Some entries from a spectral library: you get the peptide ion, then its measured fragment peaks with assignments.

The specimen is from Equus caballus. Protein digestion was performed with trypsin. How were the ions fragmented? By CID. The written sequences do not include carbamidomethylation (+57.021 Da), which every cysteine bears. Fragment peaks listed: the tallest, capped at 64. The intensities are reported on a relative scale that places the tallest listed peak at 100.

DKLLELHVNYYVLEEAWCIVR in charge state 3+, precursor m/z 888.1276
#1 70.065; 23
#2 72.081; 33 = V immonium
#3 84.077; 24
#4 85.027; 22
#5 86.095; 63 = L/I immonium
#6 136.076; 24 = Y immonium
#7 175.119; 28 = y1
#8 187.070; 33
#9 210.106; 18
#10 226.121; 49 = b2-H2O
#11 243.108; 23
#12 244.131; 19 = b2
#13 249.643; 31
#14 257.164; 17 = y2-NH3
#15 274.187; 53 = y2
#16 301.174; 22
#17 302.140; 40
#18 357.211; 21 = b3
#19 373.177; 23
#20 387.272; 31 = y3
#21 414.183; 38
#22 458.235; 18 = y7-H2O(2+)
#23 547.305; 22 = y4
#24 613.827; 26
#25 622.841; 24
#26 671.275; 19
#27 680.865; 42
#28 686.349; 24 = b11-NH3(2+)
#29 694.380; 22
#30 694.860; 100 = b11(2+)
#31 708.908; 18
#32 718.352; 23
#33 731.414; 25
#34 733.387; 64 = y5
#35 735.379; 17 = b12-H2O(2+)
#36 744.397; 35 = b12(2+)
#37 744.909; 30
#38 800.950; 19 = b13(2+)
#39 801.439; 31
#40 804.417; 27 = y6
#41 827.114; 50
#42 839.210; 21
#43 852.400; 19
#44 856.461; 18 = b14-H2O(2+)
#45 865.459; 49 = b14(2+)
#46 865.955; 81 = b14(2+) iso1
#47 882.119; 29 = prec-H2O(3+)
#48 930.986; 66
#49 934.464; 21
#50 950.842; 18
#51 956.492; 39 = b16-H2O(2+)
#52 960.468; 29
#53 965.514; 41 = b16(2+)
#54 975.956; 32
#55 1004.817; 23
#56 1029.982; 22
#57 1062.501; 62 = y8
#58 1064.798; 17
#59 1095.468; 18
#60 1154.563; 30
#61 1175.593; 43 = y9
#62 1274.661; 25 = y10
#63 1487.768; 22 = b12
#64 1488.790; 33
Match probability: 0.99